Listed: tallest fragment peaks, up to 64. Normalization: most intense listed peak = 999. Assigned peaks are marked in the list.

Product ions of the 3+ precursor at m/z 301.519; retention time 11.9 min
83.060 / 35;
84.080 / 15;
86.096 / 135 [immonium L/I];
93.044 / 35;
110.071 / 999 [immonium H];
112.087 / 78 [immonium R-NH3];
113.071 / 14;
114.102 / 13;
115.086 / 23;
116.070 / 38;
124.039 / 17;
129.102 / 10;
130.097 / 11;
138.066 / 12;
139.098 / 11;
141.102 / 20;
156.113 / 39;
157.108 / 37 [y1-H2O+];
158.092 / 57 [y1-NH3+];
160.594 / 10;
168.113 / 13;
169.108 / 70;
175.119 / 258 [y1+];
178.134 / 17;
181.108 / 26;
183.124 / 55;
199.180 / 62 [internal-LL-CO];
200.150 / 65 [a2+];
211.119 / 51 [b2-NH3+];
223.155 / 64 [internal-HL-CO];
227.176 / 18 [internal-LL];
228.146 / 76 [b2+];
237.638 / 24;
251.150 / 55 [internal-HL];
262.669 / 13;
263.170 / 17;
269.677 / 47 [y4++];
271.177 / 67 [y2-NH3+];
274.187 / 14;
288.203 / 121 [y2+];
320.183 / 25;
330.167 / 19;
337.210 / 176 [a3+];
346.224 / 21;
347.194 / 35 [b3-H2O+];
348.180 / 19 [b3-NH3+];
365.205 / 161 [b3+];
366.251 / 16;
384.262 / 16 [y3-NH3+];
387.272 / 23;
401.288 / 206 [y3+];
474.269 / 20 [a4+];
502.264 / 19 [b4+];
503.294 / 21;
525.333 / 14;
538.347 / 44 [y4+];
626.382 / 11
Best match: RAHHLLR (prob. 99%)
Mods: none; Monoisotopic mass: 901.5359 Da; Matched intensity: 80%; Bonds covered: 5 of 6; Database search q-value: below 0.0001; Source protein: Tryptophan--tRNA ligase, cytoplasmic (TGME49_288360, A0A125YPR4); Protein positions: 325-331; Precursor neutral mass: 901.535 Da

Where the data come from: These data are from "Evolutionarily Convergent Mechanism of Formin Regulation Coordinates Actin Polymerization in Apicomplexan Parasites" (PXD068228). The sample was taken from Toxoplasma gondii ME49. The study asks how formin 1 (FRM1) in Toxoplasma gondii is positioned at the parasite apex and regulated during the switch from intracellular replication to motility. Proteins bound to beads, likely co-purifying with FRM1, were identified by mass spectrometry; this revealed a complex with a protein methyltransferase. Conditions of this sample: strain: ME49; extract: in-gel tryptic digest. The proteins had been digested by trypsin. Source instrument: Orbitrap Eclipse.